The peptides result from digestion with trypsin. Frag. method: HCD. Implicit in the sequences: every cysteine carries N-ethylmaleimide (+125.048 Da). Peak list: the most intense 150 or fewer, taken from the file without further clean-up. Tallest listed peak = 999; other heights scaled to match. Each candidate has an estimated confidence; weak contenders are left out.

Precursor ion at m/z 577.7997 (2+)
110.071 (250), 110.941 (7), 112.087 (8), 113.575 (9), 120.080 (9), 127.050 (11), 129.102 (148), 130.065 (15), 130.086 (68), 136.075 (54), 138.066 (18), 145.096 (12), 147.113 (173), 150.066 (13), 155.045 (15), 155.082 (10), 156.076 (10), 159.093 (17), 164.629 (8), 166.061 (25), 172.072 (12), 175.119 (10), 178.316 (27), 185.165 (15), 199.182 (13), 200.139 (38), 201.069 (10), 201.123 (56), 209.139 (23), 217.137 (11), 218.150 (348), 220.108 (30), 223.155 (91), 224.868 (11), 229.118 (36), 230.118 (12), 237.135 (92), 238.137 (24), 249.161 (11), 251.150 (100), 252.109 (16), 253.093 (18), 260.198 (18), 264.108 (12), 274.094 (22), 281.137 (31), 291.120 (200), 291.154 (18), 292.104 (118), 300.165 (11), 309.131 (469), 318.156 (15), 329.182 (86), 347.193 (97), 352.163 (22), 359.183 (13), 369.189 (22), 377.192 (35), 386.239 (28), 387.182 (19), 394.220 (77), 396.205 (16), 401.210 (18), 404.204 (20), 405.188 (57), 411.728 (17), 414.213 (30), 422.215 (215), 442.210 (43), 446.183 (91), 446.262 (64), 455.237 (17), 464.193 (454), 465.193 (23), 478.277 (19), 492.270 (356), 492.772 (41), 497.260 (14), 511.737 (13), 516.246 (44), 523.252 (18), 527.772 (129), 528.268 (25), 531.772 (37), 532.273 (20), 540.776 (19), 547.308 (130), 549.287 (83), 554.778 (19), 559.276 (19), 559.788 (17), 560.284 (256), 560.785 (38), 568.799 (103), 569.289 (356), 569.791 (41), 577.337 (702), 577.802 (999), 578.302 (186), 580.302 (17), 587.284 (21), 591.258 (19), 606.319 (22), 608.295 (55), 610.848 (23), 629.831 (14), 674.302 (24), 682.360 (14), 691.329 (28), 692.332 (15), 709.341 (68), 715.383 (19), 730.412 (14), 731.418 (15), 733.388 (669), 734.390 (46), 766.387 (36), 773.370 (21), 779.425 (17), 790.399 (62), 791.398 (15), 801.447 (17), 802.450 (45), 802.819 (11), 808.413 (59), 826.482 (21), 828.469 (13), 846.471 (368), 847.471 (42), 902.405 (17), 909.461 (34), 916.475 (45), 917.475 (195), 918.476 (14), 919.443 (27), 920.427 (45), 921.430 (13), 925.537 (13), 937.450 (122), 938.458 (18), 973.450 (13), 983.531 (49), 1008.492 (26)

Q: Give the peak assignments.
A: y1 +K 147.113, y2 +A 218.150, y3 +E 347.193, y4 +V 446.262, y5 +T 547.308, y6 +W 733.388, y7 +I 846.471, y8 +H 983.531, y8²⁺ 492.270, y9²⁺ +N 549.287, b2 +GN 172.072, b3 +H 309.131, b4 +I 422.215, b5 +W 608.295, b6 +T 709.341, b7 +V 808.413, b8 +E 937.450, b9 +A 1008.492, y1-H2O 129.102, y1-NH3 130.086, y2-H2O 200.139, y2-NH3 201.123, y3-H2O 329.182, y6-H2O 715.383, y7-H2O 828.469, y9-NH3²⁺ 540.776, b2-NH3 155.045, b3-H2O 291.120, b3-NH3 292.104, b4-H2O 404.204, b4-NH3 405.188, b6-H2O 691.329, b7-H2O 790.399, b8-H2O 919.443, b8-NH3 920.427, a3 281.137, a4 394.220, a5 580.302, a8 909.461, p-H2O²⁺ 568.799, p-NH3²⁺ 569.289, p²⁺ 577.802, internal-HI-CO 223.155, internal-VE 229.118, internal-HI 251.150, internal-NH 252.109, internal-WTVE 516.246, imm. H 110.071, imm. W 159.093, y8²⁺ iso1 492.772, p-NH3²⁺ iso1 569.791, p²⁺ iso1 578.302, b6-H2O iso1 692.332, y6 iso1 734.390, b7-H2O iso1 791.398, y7 iso1 847.471, b8-NH3 iso1 921.430, b8 iso1 938.458

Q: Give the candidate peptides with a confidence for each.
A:
1. GNHIWTVEAK (prob. 0.99)

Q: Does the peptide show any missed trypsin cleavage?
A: There are none.

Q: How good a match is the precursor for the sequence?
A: Compared with the calculated m/z (577.8013), the error amounts to -2.7 ppm.

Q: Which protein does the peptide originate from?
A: Uncharacterized protein (Rt10032_c08g3497, A0A511KGI1, Rhodotorula toruloides), residues 1061 to 1070; the same sequence is also encoded elsewhere (other genes: 2).

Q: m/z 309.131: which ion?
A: m/z 309.131 is identified as b3, representing the first 3 residues (GNH), charge 1+.